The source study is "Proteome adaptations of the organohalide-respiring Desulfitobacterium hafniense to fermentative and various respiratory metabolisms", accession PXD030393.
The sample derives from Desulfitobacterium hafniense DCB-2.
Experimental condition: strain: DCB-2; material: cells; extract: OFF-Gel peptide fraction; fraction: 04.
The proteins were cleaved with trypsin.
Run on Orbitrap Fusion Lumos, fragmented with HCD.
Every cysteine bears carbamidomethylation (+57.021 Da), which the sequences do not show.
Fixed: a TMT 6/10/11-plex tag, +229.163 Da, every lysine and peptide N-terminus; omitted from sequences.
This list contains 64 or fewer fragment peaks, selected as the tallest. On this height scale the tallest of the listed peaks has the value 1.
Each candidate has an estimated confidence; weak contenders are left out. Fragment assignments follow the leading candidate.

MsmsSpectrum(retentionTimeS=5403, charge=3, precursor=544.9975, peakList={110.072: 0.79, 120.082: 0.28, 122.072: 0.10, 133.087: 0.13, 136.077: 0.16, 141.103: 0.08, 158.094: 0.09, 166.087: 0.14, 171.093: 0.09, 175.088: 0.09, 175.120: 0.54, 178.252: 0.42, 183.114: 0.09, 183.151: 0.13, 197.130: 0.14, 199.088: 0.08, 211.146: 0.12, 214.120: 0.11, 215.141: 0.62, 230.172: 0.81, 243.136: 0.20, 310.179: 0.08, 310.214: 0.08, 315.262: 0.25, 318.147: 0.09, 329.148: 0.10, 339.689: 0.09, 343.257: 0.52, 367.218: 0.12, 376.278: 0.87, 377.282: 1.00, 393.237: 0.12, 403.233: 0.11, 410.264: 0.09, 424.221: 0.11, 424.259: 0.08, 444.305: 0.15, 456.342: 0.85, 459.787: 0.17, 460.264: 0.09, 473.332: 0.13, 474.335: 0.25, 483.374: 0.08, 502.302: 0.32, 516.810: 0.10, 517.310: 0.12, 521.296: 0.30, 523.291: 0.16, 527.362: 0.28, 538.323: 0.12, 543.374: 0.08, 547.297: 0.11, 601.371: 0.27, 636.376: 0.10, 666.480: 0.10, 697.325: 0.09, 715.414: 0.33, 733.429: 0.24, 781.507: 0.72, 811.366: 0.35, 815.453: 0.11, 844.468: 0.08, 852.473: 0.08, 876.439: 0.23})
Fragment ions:
y1 +R 175.120
y3 +ID 403.233
y4 +V 502.302
y5 +V 601.371
y6 +N 715.414
y7 +H 852.473
b1 +L 343.257
b2 +L 456.342
b4 +PI 666.480
b5 +D 781.507
b6++ +H 459.787
b7++ +N 516.810
y1-NH3 158.094
a1 315.262
imm(H) 110.072
whole tag 230.172
b7++ 13C 517.310
Candidates, best first:
- LLPIDHNVVIDR - 99%
Calculated monoisotopic mass: 1631.9562 Da | Explained intensity: 41% | Backbone bonds with an ion: 9 of 11 | Protein match: Sporulation protein YtfJ (Dhaf_3422, B8FPK8) | Taxon: Desulfitobacterium hafniense | Measured neutral mass: 1631.971 Da